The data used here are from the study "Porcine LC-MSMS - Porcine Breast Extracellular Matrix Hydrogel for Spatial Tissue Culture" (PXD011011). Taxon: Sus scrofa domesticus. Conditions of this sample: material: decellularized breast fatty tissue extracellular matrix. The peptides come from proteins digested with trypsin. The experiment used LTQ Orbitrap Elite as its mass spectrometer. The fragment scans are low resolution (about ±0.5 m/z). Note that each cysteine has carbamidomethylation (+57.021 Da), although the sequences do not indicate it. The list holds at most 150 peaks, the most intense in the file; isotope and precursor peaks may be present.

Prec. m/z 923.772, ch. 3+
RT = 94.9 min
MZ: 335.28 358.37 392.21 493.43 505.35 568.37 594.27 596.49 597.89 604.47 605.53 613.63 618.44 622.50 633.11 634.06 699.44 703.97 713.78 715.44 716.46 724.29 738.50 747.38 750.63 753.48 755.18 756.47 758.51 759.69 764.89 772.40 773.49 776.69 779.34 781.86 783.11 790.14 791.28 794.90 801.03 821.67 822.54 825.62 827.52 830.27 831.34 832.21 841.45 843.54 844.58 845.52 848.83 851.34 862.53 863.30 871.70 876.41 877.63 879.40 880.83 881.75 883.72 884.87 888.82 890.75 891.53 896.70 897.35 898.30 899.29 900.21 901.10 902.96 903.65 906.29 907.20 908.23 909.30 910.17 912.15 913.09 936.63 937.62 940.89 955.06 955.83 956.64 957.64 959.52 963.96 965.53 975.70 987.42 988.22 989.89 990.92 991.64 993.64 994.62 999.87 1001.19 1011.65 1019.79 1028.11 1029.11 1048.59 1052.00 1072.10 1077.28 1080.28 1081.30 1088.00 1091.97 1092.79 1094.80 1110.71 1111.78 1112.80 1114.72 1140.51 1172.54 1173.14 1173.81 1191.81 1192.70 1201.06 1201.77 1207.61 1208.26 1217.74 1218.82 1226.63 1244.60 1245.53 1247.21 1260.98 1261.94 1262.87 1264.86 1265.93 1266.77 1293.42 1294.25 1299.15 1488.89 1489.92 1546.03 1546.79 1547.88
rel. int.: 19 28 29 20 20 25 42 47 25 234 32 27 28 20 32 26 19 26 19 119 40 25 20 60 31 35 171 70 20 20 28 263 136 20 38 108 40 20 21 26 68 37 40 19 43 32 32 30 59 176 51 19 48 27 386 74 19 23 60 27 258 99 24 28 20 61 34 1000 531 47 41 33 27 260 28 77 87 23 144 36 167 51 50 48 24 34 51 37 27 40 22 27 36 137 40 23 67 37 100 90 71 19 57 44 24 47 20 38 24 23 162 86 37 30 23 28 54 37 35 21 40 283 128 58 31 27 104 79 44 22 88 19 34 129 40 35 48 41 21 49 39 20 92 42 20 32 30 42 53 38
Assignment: QGPSGPSGERGPP[Oxidation]GPMGPPGLAGPP[Oxidation]GESGR (0.35); QGPSGPSGERGPPGPM[Oxidation]GPPGLAGPP[Oxidation]GESGR (0.20); QGPSGPSGERGPPGP[Oxidation]MGPPGLAGPP[Oxidation]GESGR (0.15)
Localization is not certain.
Peak identities, assuming the first: y5 at 505.35 | y13 2+ at 604.47 | y6 at 618.44 | y7 at 715.44 | y7 isotope at 716.46 | y8 at 772.40 | y8 isotope at 773.49 | b17 2+ or y25 3+ at 781.86 | y9 at 843.54 | y9 isotope at 844.58 | y28 3+ at 862.53 | y19 2+ at 880.83 | y20 2+ at 909.30 | y21 2+ at 987.42 | b11-NH3 at 993.64 | y23 2+ at 1080.28 | y12 at 1110.71 | y12 isotope at 1111.78 | y25 2+ at 1172.54 | y26 2+ at 1201.06 | y13 at 1207.61